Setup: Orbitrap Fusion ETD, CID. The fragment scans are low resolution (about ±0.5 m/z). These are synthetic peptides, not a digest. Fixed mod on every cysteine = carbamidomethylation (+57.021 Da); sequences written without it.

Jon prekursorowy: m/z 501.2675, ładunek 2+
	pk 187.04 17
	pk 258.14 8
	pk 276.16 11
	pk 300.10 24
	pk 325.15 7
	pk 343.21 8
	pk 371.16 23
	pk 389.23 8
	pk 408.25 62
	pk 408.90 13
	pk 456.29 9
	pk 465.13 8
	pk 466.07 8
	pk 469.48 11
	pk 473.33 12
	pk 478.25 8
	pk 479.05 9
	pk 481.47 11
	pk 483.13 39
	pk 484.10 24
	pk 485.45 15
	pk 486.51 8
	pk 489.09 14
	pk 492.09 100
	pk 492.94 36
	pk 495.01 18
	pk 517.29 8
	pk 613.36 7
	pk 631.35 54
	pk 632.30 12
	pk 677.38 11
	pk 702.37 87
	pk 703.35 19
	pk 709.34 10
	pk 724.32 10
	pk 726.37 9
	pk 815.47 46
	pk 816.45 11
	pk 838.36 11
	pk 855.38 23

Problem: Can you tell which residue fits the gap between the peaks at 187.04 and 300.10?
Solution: The residue matching the gap of 113.06 is leucine or isoleucine (L/I), residue mass 113.08.

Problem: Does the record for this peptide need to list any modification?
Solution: No reportable modification.

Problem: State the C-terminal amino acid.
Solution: Lysine, written K.

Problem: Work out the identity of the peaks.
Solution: 276.16 -> y2 +EK, 389.23 -> y3 +L, 517.29 -> y4 +Q, 631.35 -> y5 +N, 702.37 -> y6 +A, 815.47 -> y7 +I, 408.25 -> y7++, 187.04 -> b2 +GE, 300.10 -> b3 +I, 371.16 -> b4 +A, 726.37 -> b7 +NQL, 855.38 -> b8 +E, 258.14 -> y2-H2O, 709.34 -> b7-NH3, 838.36 -> b8-NH3, 492.09 -> p-H2O++, 632.30 -> y5 isotope, 703.35 -> y6 isotope, 816.45 -> y7 isotope

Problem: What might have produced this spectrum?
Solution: GEIANQLEK [0.99]